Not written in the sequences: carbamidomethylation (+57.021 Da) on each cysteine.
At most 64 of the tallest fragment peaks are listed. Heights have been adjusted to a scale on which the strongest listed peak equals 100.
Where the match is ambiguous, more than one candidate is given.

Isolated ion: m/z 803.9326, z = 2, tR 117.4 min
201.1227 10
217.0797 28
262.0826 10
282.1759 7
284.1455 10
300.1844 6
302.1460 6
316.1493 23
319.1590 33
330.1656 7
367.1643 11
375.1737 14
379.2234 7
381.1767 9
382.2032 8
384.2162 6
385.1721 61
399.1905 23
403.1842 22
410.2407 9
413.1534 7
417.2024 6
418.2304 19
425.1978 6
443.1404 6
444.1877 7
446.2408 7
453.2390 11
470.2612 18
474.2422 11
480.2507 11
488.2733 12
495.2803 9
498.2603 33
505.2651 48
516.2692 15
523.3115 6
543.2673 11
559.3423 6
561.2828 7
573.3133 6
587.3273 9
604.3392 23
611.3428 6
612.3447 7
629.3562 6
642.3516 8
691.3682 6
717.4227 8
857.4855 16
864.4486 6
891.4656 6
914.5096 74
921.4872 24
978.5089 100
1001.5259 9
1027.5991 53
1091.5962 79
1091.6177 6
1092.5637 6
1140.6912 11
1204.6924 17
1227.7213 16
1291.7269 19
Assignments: 319.1590 [y3], 418.2304 [y4], 505.2651 [y5], 604.3392 [y6], 717.4227 [y7], 864.4486 [y8], 921.4872 [y9], 978.5089 [y10], 1091.5962 [y11], 217.0797 [b2], 316.1493 [b3], 403.1842 [b4], 516.2692 [b5], 629.3562 [b6], 385.1721 [b4-H2O], 498.2603 [b5-H2O], 611.3428 [b6-H2O], 488.2733 [a5], 201.1227 [SI internal], 375.1737 [LGGM(ox) internal]
Best candidate: TDVSILGGM(ox)IVSVGDK
Match confidence: firm, 99%
Mods: oxidation on M9; Mass error: +13.9 ppm; Explained intensity: 52%; Backbone bonds with an ion: 12 of 15; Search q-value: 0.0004; Observed mass: 1605.851 Da; Order taken from the database: T1-D2, G14-K16

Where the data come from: Sample: Xenopus laevis. Recorded for this sample: material: chromatin immunoprecipitate from sperm nuclei replicated in egg extract; extract: formaldehyde cross-linked chromatin immunoprecipitation, in-gel tryptic digest. The proteins underwent trypsin digestion. Instrument: TripleTOF 4600.